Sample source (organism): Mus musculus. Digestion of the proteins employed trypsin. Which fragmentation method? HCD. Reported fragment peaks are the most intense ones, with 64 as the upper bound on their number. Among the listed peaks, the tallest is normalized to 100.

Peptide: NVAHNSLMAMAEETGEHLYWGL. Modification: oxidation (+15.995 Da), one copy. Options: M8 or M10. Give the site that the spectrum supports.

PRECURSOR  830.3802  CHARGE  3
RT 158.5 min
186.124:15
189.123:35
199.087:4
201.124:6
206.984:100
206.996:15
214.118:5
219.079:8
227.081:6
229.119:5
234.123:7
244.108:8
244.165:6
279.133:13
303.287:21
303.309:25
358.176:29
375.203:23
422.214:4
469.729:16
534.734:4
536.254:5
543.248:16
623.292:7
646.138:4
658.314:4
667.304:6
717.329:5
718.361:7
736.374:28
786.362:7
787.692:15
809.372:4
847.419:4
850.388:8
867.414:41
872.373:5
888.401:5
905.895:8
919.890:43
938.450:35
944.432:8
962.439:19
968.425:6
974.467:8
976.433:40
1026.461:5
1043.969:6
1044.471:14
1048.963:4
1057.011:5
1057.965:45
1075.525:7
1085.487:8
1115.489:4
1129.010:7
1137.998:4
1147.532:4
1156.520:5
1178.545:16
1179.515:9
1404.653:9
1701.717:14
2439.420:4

With the modification on M10 there is a fit to b9^2+ at 469.729, b8 at 867.414 and b9 at 938.450; with it on M8 there is not. The modification sits at M10, so the peptide is NVAHNSLMAM[Oxidation]AEETGEHLYWGL.

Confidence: 99%
Ion assignments:
186.124 a2
189.123 y2
201.124 int(SL)
214.118 b2
219.079 int(AM[Oxidation])
244.108 int(WG)
375.203 y3
422.214 b4
469.729 b9^2+
534.734 b10-NH3^2+
536.254 b5
543.248 b10^2+
623.292 b6
667.304 y11^2+
718.361 b7-H2O
736.374 b7
850.388 b8-NH3
867.414 b8
919.890 b17^2+
938.450 b9
968.425 y17-H2O^2+
974.467 y8
976.433 b18^2+
1048.963 b19-H2O^2+
1057.965 b19^2+
1075.525 y9
1085.487 b10
1156.520 b11
1179.515 b21^2+
1404.653 y12
1701.717 b16